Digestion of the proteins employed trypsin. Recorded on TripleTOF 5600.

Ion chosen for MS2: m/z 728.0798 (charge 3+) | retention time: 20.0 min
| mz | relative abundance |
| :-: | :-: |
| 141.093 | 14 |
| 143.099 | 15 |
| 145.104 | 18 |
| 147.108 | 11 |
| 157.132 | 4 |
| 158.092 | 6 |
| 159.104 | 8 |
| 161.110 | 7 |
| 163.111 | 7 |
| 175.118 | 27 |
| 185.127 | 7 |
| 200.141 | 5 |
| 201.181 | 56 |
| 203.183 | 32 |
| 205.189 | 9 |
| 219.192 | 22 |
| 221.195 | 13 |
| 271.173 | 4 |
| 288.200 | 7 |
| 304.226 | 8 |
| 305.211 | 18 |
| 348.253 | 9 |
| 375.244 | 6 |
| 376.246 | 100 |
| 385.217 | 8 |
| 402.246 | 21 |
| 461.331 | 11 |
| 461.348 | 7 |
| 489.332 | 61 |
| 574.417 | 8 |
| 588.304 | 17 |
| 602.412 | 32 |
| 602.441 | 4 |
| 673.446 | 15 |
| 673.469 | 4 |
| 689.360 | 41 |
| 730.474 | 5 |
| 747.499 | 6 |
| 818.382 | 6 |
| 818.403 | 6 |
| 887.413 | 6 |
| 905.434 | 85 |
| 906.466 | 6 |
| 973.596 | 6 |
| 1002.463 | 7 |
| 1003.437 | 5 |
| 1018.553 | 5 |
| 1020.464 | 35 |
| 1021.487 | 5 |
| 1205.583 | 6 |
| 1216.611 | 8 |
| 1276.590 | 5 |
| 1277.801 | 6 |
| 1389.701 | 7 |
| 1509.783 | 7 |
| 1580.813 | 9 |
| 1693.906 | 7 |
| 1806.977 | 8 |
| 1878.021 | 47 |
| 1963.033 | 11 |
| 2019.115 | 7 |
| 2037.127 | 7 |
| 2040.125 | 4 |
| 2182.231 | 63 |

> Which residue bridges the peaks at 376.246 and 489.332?
Taking the difference yields 113.086, in agreement with leucine or isoleucine (L/I), residue mass 113.084.

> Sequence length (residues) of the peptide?
Residue count: 15.

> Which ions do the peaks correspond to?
{"175.118": "y1 +R", "288.200": "y2 +I", "402.246": "y3 +N", "588.304": "y5 +GE", "689.360": "y6 +T", "818.403": "y7 +E", "905.434": "y8 +S", "1020.464": "y9 +D", "1509.783": "y11 +GK(+304.21)", "1580.813": "y12 +A", "1693.906": "y13 +L", "1806.977": "y14 +L", "376.246": "b1 +(+304.21)-A", "489.332": "b2 +L", "602.412": "b3 +L", "673.446": "b4 +A", "730.474": "b5 +G", "1277.801": "b7 +K(+304.21)D", "158.092": "y1-NH3", "271.173": "y2-NH3", "385.217": "y3-NH3", "887.413": "y8-H2O", "1002.463": "y9-H2O", "1003.437": "y9-NH3", "1878.021": "b13-NH3", "348.253": "a1", "461.331": "a2", "574.417": "a3", "2182.231": "parent", "157.132": "int(LA-CO)", "185.127": "int(LA)", "305.211": "intact tag"}

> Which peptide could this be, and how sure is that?
- (+304.21)-ALLAGK(+304.21)DSETGENIR: 99%